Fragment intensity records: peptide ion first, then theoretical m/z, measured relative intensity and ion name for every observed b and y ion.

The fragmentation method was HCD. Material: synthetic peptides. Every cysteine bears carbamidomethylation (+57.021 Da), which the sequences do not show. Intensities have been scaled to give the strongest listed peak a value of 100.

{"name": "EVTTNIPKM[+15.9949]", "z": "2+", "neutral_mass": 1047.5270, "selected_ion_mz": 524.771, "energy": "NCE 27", "peaks": [[391.201, 100, "y3+"], [166.053, 73, "y1+"], [820.423, 46, "y7+"], [618.328, 23, "y5+"], [719.376, 23, "y6+"], [504.285, 18, "y4+"], [229.118, 16, "b2+"], [294.148, 9, "y2+"], [410.715, 8, "y7++"], [658.341, 5, "b6+"], [360.191, 3, "y6++"], [330.166, 3, "b3+"], [545.257, 1, "b5+"], [460.250, 1, "y8++"]]}

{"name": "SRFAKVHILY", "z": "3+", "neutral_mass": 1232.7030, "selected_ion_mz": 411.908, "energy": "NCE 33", "peaks": [[413.738, 100, "b7++"], [470.280, 36, "b8++"], [182.081, 33, "y1+"], [590.341, 7, "b5+"], [244.140, 5, "b2+"], [295.165, 5, "y2+"], [689.409, 4, "b6+"], [826.468, 4, "b7+"], [462.246, 4, "b4+"], [391.209, 3, "b3+"], [526.822, 2, "b9++"], [939.552, 1, "b8+"]]}

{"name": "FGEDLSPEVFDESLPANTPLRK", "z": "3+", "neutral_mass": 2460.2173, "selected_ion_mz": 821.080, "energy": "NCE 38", "peaks": [[896.531, 100, "y8+"], [1487.785, 19, "y13+"], [513.351, 18, "y4+"], [1096.647, 17, "y10+"], [147.113, 17, "y1+"], [1340.717, 16, "y12+"], [449.167, 13, "b4+"], [1225.690, 12, "y11+"], [448.769, 11, "y8++"], [728.441, 9, "y6+"], [799.478, 9, "y7+"], [205.097, 8, "b2+"], [334.140, 8, "b3+"], [1009.615, 8, "y9+"], [875.378, 7, "b8+"], [614.398, 6, "y5+"], [1586.854, 6, "y14+"]]}

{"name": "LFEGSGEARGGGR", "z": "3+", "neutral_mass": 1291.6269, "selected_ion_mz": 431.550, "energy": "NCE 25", "peaks": [[516.745, 100, "y11++"], [590.279, 33, "y12++"], [452.223, 32, "y10++"], [261.160, 9, "b2+"], [287.164, 3, "y6++"], [423.712, 3, "y9++"], [380.196, 2, "y8++"], [591.277, 2, "b6+"], [390.202, 1, "b3+"], [346.183, 1, "y4+"], [351.686, 1, "y7++"], [175.119, 1, "y1+"], [447.224, 1, "b4+"]]}

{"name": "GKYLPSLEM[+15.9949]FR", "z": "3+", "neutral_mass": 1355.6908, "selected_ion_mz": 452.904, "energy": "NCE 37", "peaks": [[462.271, 100, "b4+"], [598.265, 94, "y4+"], [322.187, 65, "y2+"], [175.119, 64, "y1+"], [469.223, 52, "y3+"], [186.124, 51, "b2+"], [349.187, 50, "b3+"], [448.221, 29, "y7++"], [646.356, 24, "b6+"], [798.381, 24, "y6+"], [711.349, 23, "y5+"], [280.166, 18, "b5++"], [559.324, 5, "b5+"], [895.434, 3, "y7+"], [759.440, 1, "b7+"], [323.682, 1, "b6++"]]}

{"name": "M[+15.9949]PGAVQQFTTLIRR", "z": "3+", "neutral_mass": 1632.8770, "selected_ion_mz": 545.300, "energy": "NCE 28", "peaks": [[695.402, 100, "y12++"], [743.928, 63, "y13++"], [581.838, 46, "y9++"], [631.372, 32, "y10++"], [666.891, 28, "y11++"], [245.095, 14, "b2+"], [517.809, 13, "y8++"], [453.780, 6, "y7++"], [175.119, 6, "y1+"], [373.154, 4, "b4+"], [302.117, 3, "b3+"], [380.245, 3, "y6++"], [730.390, 1, "b13++"], [600.281, 1, "b6+"], [329.722, 1, "y5++"], [472.222, 1, "b5+"]]}

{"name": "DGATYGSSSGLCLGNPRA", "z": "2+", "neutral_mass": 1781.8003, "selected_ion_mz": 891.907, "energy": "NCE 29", "peaks": [[1275.611, 100, "y13+"], [343.209, 81, "y3+"], [787.388, 64, "y7+"], [957.493, 61, "y9+"], [514.273, 58, "y5+"], [1131.557, 51, "y11+"], [1044.526, 51, "y10+"], [345.140, 42, "b4+"], [1218.590, 36, "y12+"], [244.093, 34, "b3+"], [627.357, 32, "y6+"], [457.252, 26, "y4+"], [1438.674, 25, "y14+"], [173.056, 20, "b2+"], [900.472, 18, "y8+"], [719.841, 9, "y14++"], [565.225, 9, "b6+"], [508.204, 8, "b5+"], [652.257, 6, "b7+"], [770.365, 5, "y15++"], [609.798, 4, "y12++"]]}